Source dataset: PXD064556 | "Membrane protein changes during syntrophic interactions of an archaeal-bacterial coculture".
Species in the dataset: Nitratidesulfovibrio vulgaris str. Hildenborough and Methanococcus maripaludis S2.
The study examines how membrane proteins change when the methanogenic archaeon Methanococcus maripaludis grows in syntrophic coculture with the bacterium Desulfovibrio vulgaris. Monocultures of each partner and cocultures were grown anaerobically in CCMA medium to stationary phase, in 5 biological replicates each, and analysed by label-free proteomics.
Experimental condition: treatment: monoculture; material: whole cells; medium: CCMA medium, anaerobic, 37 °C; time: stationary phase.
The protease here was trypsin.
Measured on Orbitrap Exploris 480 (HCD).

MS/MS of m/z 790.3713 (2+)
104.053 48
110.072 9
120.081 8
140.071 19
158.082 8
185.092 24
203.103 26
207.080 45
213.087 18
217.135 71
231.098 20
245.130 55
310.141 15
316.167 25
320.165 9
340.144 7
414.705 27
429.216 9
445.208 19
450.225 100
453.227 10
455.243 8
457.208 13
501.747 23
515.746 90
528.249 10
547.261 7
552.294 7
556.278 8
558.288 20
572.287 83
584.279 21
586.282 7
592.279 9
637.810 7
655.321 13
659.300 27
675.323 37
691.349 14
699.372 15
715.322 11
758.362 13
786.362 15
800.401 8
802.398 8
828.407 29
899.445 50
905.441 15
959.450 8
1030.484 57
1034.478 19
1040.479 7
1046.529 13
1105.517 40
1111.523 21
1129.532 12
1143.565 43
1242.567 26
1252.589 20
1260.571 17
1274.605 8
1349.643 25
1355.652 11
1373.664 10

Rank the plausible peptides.
ETPFAEFVHAMLMG
Conf.: 99%

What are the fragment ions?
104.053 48 imm. M
110.072 9 imm. H
120.081 8 imm. F
140.071 19 n/a
158.082 8 n/a
185.092 24 n/a
203.103 26 a2
207.080 45 y2
213.087 18 b2-H2O
217.135 71 n/a
231.098 20 b2
245.130 55 n/a
310.141 15 b3-H2O
316.167 25 int. PFA
320.165 9 y3
340.144 7 int. HAM
414.705 27 n/a
429.216 9 n/a
445.208 19 int. PFAE
450.225 100 n/a
453.227 10 y8++
455.243 8 int. FVHA
457.208 13 b4-H2O
501.747 23 n/a
515.746 90 n/a
528.249 10 b5-H2O
547.261 7 n/a
552.294 7 n/a
556.278 8 n/a
558.288 20 n/a
572.287 83 n/a
584.279 21 n/a
586.282 7 n/a
592.279 9 int. PFAEF
637.810 7 n/a
655.321 13 n/a
659.300 27 y6
675.323 37 y12++
691.349 14 int. PFAEFV
699.372 15 n/a
715.322 11 n/a
758.362 13 y7
786.362 15 n/a
800.401 8 n/a
802.398 8 n/a
828.407 29 n/a
899.445 50 n/a
905.441 15 y8
959.450 8 n/a
1030.484 57 n/a
1034.478 19 y9
1040.479 7 b9-H2O
1046.529 13 n/a
1105.517 40 y10
1111.523 21 b10-H2O
1129.532 12 b10
1143.565 43 n/a
1242.567 26 b11-H2O
1252.589 20 y11
1260.571 17 b11
1274.605 8 n/a
1349.643 25 y12
1355.652 11 b12-H2O
1373.664 10 b12

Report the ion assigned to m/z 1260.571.
m/z 1260.571, ion b11, the first 11 residues (ETPFAEFVHAM), charge 1+.

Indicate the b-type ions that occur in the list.
b2, b10, b11 and b12.

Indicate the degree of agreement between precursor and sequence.
Calc. m/z 790.3678, error +4.4 ppm.

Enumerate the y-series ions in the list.
y2, y3, y6, y7, y8, y9, y10, y11 and y12.